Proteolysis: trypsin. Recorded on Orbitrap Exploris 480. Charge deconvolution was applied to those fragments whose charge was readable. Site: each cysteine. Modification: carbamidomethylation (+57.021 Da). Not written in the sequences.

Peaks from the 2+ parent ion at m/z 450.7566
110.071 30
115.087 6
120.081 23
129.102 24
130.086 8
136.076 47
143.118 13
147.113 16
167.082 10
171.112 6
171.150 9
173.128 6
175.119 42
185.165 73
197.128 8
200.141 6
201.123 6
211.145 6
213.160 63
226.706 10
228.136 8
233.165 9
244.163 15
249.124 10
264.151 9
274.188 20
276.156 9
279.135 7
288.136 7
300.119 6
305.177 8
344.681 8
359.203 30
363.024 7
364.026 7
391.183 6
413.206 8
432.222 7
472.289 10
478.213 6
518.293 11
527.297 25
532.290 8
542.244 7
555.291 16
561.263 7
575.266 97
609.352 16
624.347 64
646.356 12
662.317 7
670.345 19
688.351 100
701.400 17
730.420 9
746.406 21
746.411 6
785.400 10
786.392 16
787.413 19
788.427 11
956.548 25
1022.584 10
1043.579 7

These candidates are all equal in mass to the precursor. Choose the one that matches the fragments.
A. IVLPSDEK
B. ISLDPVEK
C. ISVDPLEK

A.

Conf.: 0.99
Identified fragments: 688.351 (y6+), 575.266 (y5+), 185.165 (a2+), 213.160 (b2+), 129.102 (y1-H2O+), 670.345 (y6-H2O+), 787.413 (y7+), 147.113 (y1+), 276.156 (y2+), 413.206 (int LPSD), 344.681 (y6++), 130.086 (y1-NH3+), 279.135 (y5-H2O++), 288.136 (y5++), 478.213 (y4+), 300.119 (int PSD), 391.183 (y3+)